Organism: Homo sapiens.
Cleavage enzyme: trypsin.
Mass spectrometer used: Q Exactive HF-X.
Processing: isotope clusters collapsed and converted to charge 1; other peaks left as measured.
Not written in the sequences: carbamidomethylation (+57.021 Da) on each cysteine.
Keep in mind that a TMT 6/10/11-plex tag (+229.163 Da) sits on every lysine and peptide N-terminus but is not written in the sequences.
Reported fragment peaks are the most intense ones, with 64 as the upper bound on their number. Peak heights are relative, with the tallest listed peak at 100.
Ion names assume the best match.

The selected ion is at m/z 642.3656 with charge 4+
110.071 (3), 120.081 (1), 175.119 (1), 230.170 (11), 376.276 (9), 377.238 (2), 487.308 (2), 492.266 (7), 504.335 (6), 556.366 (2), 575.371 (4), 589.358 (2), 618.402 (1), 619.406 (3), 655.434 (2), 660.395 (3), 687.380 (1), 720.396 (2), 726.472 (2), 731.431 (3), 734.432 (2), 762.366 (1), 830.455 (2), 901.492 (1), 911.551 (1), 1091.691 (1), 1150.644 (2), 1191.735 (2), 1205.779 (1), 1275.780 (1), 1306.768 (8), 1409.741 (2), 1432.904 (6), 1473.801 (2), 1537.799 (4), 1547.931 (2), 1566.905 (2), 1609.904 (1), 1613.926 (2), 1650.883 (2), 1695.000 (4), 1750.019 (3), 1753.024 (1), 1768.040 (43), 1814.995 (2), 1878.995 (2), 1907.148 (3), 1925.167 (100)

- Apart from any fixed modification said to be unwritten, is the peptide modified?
  Yes, namely oxidation on M1.

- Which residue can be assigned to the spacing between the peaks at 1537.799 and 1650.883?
  It works out to 113.084, which fits leucine or isoleucine (L/I) (residue mass 113.084).

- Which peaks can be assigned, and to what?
  110.071 [imm. H], 230.170 [tag ion], 376.276 [y1], 487.308 [y2-NH3], 504.335 [y2], 575.371 [y3], 589.358 [b3], 660.395 [b4], 731.431 [b5], 1409.741 [b12], 1473.801 [b13-CH4SO], 1537.799 [b13], 1650.883 [b14], 1814.995 [b16-CH4SO], 1878.995 [b16]

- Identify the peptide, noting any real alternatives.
  M(+15.99)VLAAAGGVEHQQLLDLAQK
Confidence in the match: near certain

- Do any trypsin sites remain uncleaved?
  None present.

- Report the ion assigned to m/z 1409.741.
  Assignment for m/z 1409.741: b12, i.e. the first 12 residues (MVLAAAGGVEHQ), charge 1+.